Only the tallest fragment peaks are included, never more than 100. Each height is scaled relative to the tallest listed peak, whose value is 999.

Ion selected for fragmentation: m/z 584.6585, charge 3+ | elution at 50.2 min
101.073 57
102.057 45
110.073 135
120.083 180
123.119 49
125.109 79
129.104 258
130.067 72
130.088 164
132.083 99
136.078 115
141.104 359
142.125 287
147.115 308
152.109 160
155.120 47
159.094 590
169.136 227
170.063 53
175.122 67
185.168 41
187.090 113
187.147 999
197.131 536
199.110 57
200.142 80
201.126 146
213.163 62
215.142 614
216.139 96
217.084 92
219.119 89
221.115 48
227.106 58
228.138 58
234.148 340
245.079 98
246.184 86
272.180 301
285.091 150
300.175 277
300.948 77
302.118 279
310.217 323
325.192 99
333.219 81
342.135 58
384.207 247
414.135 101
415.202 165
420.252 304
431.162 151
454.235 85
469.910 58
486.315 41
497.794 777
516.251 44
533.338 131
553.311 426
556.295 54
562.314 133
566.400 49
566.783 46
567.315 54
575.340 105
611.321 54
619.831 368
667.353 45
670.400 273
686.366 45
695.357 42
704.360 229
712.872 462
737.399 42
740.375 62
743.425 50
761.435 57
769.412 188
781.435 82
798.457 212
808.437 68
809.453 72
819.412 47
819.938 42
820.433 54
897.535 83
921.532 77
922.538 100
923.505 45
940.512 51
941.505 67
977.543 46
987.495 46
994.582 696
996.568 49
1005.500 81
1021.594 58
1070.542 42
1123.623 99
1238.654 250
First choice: LTLWDEPVQHISVSK
Estimated confidence: 99%
PTMs: none | Molecular formula: C80H126N20O24 | Explained intensity: 73% | Cleavages seen: 14 of 14 | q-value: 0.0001
Fragment annotation: 187.147 [a2], 497.794 [y9(2+)], 994.582 [y9], 215.142 [b2], 159.094 [immonium W], 197.131 [b2-H2O], 712.872 [y12(2+)], 553.311 [y10-H2O(2+)], 619.831 [y11(2+)], 234.148 [y2], 310.217 [b3-H2O], 147.115 [y1], 420.252 [y4], 272.180 [internal LW-CO], 302.118 [internal WD], 300.175 [internal LW], 670.400 [y6], 129.104 [y1-H2O], 1238.654 [y11], 704.360 [y12-NH3(2+)], 798.457 [y7], 769.412 [y13(2+)], 415.202 [internal LWD], 130.088 [y1-NH3], 431.162 [internal WDE], 201.126 [internal IS], 110.073 [immonium H], 562.314 [y10(2+)], 533.338 [y5], 575.340 [internal PVQHI], 325.192 [internal PVQ], 1123.623 [y10], 245.079 [internal DE], 216.139 [y2-H2O], 217.084 [internal DE-CO], 454.235 [internal EPVQ], 897.535 [y8], 781.435 [y7-NH3], 333.219 [y3], 200.142 [internal VQ-CO], 740.375 [b6-H2O], 227.106 [internal EP], 228.138 [internal VQ], 342.135 [internal DEP], 199.110 [internal EP-CO], 101.073 [immonium Q], 611.321 [b5-H2O], 820.433 [y14(2+) M+1], 102.057 [immonium E], 516.251 [internal TLWD], 819.938 [y14(2+)]

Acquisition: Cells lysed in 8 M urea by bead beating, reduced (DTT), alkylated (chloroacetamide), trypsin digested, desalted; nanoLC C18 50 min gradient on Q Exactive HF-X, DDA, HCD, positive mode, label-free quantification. The sample: material: bacterial cells; medium: meat simulation medium; time: exponential growth phase. Peptides were generated by digestion with trypsin. Run on Q Exactive HF-X, fragmented with HCD.